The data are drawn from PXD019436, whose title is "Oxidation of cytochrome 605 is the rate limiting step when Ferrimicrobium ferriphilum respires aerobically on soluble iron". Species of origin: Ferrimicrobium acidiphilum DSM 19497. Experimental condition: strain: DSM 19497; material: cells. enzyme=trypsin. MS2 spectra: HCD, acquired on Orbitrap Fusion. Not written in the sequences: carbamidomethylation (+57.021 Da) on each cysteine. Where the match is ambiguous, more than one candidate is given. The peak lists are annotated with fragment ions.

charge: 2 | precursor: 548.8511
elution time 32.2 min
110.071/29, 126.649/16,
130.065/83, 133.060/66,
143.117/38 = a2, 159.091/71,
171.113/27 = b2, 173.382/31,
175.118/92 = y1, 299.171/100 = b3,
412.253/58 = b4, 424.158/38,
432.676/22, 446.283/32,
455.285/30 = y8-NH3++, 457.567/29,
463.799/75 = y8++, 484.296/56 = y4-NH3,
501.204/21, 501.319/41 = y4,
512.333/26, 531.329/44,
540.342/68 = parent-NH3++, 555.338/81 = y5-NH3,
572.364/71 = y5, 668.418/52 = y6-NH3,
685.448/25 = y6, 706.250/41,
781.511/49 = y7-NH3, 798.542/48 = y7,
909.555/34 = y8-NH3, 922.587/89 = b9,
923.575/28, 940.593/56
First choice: GLQLLAGLRR
Match confidence: 0.99
Other candidates: -
Elemental formula: C48H89N17O12 | Monoisotopic mass: 1095.6877 Da | Precursor mass error: -0.0 ppm | Share of listed intensity explained: 62% | Precursor neutral mass: 1095.688 Da